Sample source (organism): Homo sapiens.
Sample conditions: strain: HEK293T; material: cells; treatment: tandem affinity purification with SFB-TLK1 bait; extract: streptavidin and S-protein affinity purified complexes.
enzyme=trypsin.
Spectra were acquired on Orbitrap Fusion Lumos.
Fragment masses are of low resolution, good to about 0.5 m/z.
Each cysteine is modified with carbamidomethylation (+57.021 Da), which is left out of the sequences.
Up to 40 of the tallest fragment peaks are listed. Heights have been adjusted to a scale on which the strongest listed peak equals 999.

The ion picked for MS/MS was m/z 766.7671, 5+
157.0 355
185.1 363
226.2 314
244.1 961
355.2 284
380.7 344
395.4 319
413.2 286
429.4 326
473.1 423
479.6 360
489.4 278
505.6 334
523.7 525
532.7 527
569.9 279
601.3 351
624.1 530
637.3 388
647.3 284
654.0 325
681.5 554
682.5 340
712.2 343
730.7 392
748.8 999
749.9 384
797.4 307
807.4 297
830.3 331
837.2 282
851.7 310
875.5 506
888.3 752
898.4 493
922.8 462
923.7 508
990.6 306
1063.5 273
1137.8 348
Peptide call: SPQNSHSHSTPSSSVRPNS[Phospho]PSPTALAFGDHPIVQPK selected as M+1 [0.35]; else SPQNSHSHSTPSSSVRPNSPS[Phospho]PTALAFGDHPIVQPK selected as M+1 [0.20]; else SPQNSHSHSTPSS[Phospho]SVRPNSPSPTALAFGDHPIVQPK selected as M+1 [0.10]; else SPQNSHSHSTPSSS[Phospho]VRPNSPSPTALAFGDHPIVQPK selected as M+1 [0.10]; else something unlisted [0.25]
Measured neutral mass: 3828.799 Da (M+1 peak)
Peak annotations (first sequence): 244.1: y2+, 681.5: y6+, 990.6: y9+, 1137.8: y10+, 185.1: b2+, 875.5: b8+, 1063.5: b10+, 532.7: b10++, 837.2: b24+++, 898.4: b26+++, 226.2: y2-H2O+, 355.2: y3-NH3+, 807.4: b23-H2O+++ or b23-NH3+++, 922.8: y18-H3PO4++ or y26+++